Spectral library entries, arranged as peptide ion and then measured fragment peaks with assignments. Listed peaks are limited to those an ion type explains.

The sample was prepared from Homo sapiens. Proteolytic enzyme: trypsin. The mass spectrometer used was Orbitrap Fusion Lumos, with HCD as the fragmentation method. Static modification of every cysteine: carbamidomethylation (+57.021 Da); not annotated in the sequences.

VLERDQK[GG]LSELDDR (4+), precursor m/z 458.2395
#1 175.118:39 [y1]
#2 185.164:35 [a2]
#3 201.122:8 [int(LS)]
#4 213.159:8 [b2]
#5 290.145:69 [y2]
#6 405.172:43 [y3]
#7 514.263:20 [int(LERD)]
#8 518.256:42 [y4]
#9 629.288:10 [y5-18]
#10 647.298:31 [y5]
#11 734.329:100 [y6]
#12 847.411:24 [y7]
Assignment confidence: 0.99

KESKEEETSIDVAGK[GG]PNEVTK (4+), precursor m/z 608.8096
#1 248.160:8 [y2]
#2 300.167:6 [int(GK[GG])]
#3 341.145:9 [int(PNE)]
#4 344.188:15 [y6^2]
#5 347.230:4 [y3]
#6 371.204:7 [int(AGK[GG])]
#7 440.215:9 [int(PNEV)]
#8 465.257:7 [y7^2]
#9 493.769:4 [y8^2]
#10 524.744:4 [b9^2]
#11 529.289:4 [y9^2]
#12 581.284:4 [b10^2]
#13 590.312:7 [y5]
#14 629.796:5 [b11-18^2]
#15 630.290:11 [b11-17^2]
#16 638.801:44 [b11^2]
#17 669.357:4 [y6-18]
#18 679.828:5 [b12-17^2]
#19 687.368:100 [y6]
#20 723.852:6 [b13^2]
#21 752.367:4 [b14^2]
#22 860.401:4 [b7]
#23 929.503:5 [y7]
#24 986.527:21 [y8]
#25 1048.476:3 [b9]
#26 1057.560:8 [y9]
#27 1276.588:9 [b11]
Assignment confidence: 0.99

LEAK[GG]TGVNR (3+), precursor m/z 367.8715
#1 112.086:8 [R-17 immonium]
#2 175.118:36 [y1]
#3 215.139:53 [a2]
#4 243.134:17 [b2]
#5 271.139:11 [int(GVN)]
#6 289.161:14 [y2]
#7 388.228:12 [y3]
#8 445.252:77 [y4]
#9 528.290:17 [y5-18]
#10 529.276:12 [y5-17]
#11 546.301:100 [y5]
Assignment confidence: 0.99